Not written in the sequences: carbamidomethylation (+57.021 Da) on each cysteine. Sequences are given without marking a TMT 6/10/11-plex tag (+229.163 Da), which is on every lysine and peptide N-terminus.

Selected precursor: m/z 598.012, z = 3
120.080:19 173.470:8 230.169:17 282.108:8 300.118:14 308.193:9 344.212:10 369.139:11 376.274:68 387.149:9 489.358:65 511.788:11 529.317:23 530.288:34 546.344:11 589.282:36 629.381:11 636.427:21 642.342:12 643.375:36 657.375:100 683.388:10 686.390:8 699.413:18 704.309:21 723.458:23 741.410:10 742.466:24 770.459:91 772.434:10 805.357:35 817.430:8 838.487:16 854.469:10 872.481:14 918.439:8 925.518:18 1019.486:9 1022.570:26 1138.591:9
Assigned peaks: Imm-F at 120.080, tag ion at 230.169, int PSN[Deamidated]-H2O at 282.108, int PSN[Deamidated] at 300.118, y1 at 376.274, int PSN[Deamidated]S at 387.149, y2 at 489.358, y7++ at 511.788, b3 at 529.317, a4 at 629.381, y3 at 636.427, b4 at 657.375, y4 at 723.458, a5 at 742.466, b5 at 770.459, y5 at 838.487, y6 at 925.518, y7 at 1022.570, b9-H2O at 1138.591
Ranked matches:
1. LGEQLPSN[Deamidated]SFIK | 0.99
Matched intensity: 64% | Bond coverage: 9 of 11 | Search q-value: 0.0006 | From protein: Phosphomannomutase (CTHT_0053830, G0SBJ8) | Protein's organism: Chaetomium thermophilum

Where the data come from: The sample originates from Thermochaetoides thermophila. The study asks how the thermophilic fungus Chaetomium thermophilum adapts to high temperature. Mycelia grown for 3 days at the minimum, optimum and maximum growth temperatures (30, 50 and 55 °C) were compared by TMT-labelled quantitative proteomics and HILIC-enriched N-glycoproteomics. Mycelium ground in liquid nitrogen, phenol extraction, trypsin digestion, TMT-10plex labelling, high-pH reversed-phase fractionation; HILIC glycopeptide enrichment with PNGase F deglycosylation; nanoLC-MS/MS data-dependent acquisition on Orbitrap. The sample: strain: CGMCC 3.17990; material: mycelium; medium: CCM medium; time: 3 days growth; temperature: 30, 50 and 55 °C mixed in one TMT set; fraction: 3. The peptides come from proteins digested with trypsin. Data were collected with HCD fragmentation on Q Exactive Plus.